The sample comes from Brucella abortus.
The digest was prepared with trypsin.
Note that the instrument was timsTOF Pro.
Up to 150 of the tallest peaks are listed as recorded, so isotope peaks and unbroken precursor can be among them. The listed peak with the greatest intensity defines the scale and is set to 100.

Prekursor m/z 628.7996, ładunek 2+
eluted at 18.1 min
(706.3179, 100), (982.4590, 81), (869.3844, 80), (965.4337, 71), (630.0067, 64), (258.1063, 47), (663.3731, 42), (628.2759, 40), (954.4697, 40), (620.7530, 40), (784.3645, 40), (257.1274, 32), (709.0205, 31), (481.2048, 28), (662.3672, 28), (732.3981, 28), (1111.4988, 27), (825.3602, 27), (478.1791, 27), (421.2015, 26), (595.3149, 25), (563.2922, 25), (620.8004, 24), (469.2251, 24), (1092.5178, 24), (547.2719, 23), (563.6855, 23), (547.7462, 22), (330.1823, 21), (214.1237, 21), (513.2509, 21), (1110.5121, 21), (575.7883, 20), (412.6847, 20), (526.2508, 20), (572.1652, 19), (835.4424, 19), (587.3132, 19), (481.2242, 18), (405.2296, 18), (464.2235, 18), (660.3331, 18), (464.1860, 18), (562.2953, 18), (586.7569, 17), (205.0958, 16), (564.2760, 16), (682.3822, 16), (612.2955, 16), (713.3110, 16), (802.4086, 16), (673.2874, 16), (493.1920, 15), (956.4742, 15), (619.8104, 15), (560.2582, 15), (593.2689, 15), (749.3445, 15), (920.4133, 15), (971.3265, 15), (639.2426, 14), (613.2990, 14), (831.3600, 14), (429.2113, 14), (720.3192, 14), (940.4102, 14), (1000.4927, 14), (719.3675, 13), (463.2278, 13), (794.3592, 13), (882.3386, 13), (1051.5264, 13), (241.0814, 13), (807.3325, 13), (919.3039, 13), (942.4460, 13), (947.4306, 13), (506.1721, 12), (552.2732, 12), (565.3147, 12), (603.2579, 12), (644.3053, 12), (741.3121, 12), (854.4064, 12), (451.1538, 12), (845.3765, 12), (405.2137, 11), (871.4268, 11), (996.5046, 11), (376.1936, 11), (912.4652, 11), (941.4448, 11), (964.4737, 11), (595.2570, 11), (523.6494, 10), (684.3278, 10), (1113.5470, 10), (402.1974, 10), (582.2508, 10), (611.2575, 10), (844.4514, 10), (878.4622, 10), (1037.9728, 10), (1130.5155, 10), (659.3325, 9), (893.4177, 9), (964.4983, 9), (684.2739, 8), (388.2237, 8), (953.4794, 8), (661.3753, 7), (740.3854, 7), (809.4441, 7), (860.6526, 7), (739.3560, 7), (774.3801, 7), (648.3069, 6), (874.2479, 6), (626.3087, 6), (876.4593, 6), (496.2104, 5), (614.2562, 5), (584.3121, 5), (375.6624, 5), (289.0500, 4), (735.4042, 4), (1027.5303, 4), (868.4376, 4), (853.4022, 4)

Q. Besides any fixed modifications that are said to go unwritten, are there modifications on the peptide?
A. No.

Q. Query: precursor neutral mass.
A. 1255.585 Da, i.e. (m/z − 1.00728) × 2.

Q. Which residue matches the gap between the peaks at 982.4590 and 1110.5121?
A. The interval measures 128.0531 and matches glutamine (Q), residue mass 128.0586.

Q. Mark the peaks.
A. y(2)-NH3+ (258.1063), y(3)+ (388.2237), YIQ internal (405.2137), b(5)+ (429.2113), GKYN internal (463.2278), y(5)-NH3+ (648.3069), b(7)+ (706.3179), b(8)+ (869.3844), a(9)+ (954.4697), y(7)+ (956.4742), b(9)-NH3+ (965.4337), b(9)+ (982.4590), b(10)-H2O+ (1092.5178), b(10)+ (1110.5121), y(9)-NH3+ (1111.4988)

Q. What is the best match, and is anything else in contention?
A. GADGKYNYIQQ
ID confidence: 0.99

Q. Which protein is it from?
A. Leu/Ile/Val-binding protein homolog 1 (BruAb1_1767, Q57B99), residues 361 to 371.

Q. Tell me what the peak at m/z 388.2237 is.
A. m/z 388.2237, ion y(3)+, the last 3 residues (IQQ), charge 1+.